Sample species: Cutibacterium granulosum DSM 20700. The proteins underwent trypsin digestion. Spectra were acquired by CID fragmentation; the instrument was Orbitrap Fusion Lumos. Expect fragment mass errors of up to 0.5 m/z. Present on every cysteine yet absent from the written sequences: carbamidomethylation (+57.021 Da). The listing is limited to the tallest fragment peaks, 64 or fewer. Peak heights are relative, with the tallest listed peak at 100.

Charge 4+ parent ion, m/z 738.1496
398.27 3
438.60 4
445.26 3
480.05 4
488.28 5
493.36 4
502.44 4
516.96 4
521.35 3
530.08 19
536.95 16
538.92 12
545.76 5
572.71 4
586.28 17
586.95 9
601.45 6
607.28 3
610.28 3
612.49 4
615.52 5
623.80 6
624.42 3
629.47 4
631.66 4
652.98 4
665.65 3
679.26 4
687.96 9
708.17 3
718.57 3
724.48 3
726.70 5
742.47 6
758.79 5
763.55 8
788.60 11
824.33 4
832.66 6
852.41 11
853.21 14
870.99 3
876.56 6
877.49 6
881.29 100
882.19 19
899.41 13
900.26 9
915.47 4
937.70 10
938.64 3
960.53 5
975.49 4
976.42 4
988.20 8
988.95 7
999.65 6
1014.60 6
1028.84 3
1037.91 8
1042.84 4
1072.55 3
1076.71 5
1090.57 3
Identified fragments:
788.60 y14++
852.41 y16++ +GA
881.29 y17++ +G
937.70 y18++ +L
988.20 y19++ +T
1037.91 y20++ +V
763.55 b7
876.56 b8 +L
975.49 b9 +V
1076.71 b10 +T
538.92 b10++
687.96 b14++
Leading candidate: LHGIENVLVTLGGAGALLVTEHDAWHAR, highly likely
PTMs: none
Molecular formula: C132H209N39O38
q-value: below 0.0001
Neutral mass: 2948.569 Da